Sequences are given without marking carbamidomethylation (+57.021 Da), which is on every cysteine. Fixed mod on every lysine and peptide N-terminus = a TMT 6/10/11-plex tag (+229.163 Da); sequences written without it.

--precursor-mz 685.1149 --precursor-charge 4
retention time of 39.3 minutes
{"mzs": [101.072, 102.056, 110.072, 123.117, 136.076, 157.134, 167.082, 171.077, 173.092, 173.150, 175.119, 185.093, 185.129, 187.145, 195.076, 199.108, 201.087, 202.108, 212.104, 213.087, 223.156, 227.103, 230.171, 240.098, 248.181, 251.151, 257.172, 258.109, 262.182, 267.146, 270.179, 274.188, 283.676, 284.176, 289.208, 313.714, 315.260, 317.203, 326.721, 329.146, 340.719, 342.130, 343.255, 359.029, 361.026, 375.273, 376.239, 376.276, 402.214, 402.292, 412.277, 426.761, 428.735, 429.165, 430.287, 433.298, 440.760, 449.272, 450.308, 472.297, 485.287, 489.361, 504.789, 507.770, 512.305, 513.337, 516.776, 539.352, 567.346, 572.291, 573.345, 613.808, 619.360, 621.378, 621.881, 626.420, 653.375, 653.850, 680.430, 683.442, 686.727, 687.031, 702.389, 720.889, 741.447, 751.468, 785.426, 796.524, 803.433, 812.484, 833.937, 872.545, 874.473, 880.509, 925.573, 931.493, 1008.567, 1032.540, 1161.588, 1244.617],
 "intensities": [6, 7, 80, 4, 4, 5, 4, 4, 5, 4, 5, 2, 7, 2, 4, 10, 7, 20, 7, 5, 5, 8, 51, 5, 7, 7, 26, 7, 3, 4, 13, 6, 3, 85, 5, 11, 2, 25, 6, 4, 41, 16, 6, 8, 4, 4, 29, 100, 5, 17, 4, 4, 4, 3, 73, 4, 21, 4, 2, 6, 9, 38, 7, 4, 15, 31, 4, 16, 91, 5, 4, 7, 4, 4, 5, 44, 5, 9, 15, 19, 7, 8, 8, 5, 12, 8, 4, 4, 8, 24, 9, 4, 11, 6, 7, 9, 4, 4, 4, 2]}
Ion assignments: 376.276 is y1, 489.361 is y2, 626.420 is y3, 313.714 is y3^2, 741.447 is y4, 812.484 is y5, 925.573 is y6, 317.203 is b1, 430.287 is b2, 567.346 is b3, 284.176 is b3^2, 680.430 is b4, 340.719 is b4^2, 751.468 is b5, 376.239 is b5^2, 880.509 is b6, 440.760 is b6^2, 1008.567 is b7, 504.789 is b7^2, 412.277 is b2-H2O, 289.208 is a1, 402.292 is a2, 539.352 is a3, 157.134 is int. LA-CO, 173.092 is int. AE-CO, 185.129 is int. LA, 199.108 is int. PE-CO, 201.087 is int. AE, 223.156 is int. IH-CO, 227.103 is int. PE, 240.098 is int. EQ-H2O, 251.151 is int. IH, 258.109 is int. EQ, 329.146 is int. AEQ, 342.130 is int. PED, 429.165 is int. PEDS, 101.072 is imm Q, 102.056 is imm E, 110.072 is imm H, 230.171 is cleaved tag
Matches:
- SIHLAEQPEDSTM[+15.9949]QLADHIK (high)
- SIHLAEQP[+15.9949]EDSTMQLADHIK (very low)
Too few site-determining ions to place the modification firmly.
Formula: C112[13C]8H195N29[15N]2O39S | Calculated monoisotopic mass: 2736.4158 Da | Species: Mus musculus | Precursor neutral mass: 2736.430 Da | Residues the ladder does not order: P8-Q14

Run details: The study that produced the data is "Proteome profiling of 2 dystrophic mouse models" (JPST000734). Organism(s): Mus musculus. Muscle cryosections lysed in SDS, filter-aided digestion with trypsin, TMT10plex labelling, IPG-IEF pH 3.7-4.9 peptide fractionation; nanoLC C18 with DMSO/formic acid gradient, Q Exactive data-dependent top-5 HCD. Experimental condition: strain: C57BL/6 background; material: tibialis anterior muscle; health: mixed: healthy and Duchenne muscular dystrophy models; time: 80 weeks of age; multiplexed genotypes: wild type, mdx, mdx52 (3 mice each); fraction: IEF fraction 66. Digestion was done with trypsin. The instrument was Q Exactive, and the fragmentation method was HCD.